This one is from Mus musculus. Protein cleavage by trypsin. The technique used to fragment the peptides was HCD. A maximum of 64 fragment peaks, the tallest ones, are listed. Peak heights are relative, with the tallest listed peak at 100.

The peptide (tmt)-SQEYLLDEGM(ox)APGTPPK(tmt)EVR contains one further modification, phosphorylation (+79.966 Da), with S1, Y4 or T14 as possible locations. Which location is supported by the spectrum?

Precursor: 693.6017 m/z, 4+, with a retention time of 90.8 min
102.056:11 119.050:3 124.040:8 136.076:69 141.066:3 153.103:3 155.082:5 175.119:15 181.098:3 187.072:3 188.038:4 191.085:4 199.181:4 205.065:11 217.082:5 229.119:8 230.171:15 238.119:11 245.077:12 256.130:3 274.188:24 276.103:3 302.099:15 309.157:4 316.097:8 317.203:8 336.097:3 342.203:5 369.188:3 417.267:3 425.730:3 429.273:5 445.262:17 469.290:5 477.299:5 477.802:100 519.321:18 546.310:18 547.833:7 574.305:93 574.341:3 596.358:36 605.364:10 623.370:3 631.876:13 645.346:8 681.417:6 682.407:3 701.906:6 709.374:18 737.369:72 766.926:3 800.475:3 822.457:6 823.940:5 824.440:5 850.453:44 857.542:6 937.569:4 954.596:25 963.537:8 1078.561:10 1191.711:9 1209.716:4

Site assignment: T14 ((tmt)-SQEYLLDEGM(ox)APGT(ph)PPK(tmt)EVR). Take b(4) at 737.369, b(5) at 850.453 and b(7) at 1078.561: this evidence fits T14 and not Y4. The site that agrees with b(3) at 574.305, b(4) at 737.369 and b(5) at 850.453 is T14 and not S1.

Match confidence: confident
Marked peaks:
102.06: Imm-E
136.08: Imm-Y
155.08: internal PG
175.12: y(1)
187.07: internal EG
205.07: internal GM(ox)
217.08: internal DE-CO
229.12: internal LD
230.17: intact tag
245.08: internal DE
274.19: y(2)
276.10: internal GM(ox)A
302.10: internal DEG
317.20: b(1)
336.10: internal PGT(ph)
342.20: internal LLD
417.27: a(2)
429.27: y(5)^2+
445.26: b(2)
469.29: y(6)-NH3^2+
477.80: y(6)^2+
519.32: y(7)-H3PO4^2+
546.31: a(3)
547.83: y(8)-H3PO4^2+
574.31: b(3)
596.36: y(9)-H3PO4^2+
631.88: y(10)-H3PO4^2+
645.35: y(9)^2+
681.42: internal PPK(tmt)E
709.37: a(4)
737.37: b(4)
822.46: a(5)
850.45: b(5)
857.54: y(5)
937.57: y(6)-NH3
954.60: y(6)
963.54: b(6)
1078.56: b(7)
1191.71: y(9)-H3PO4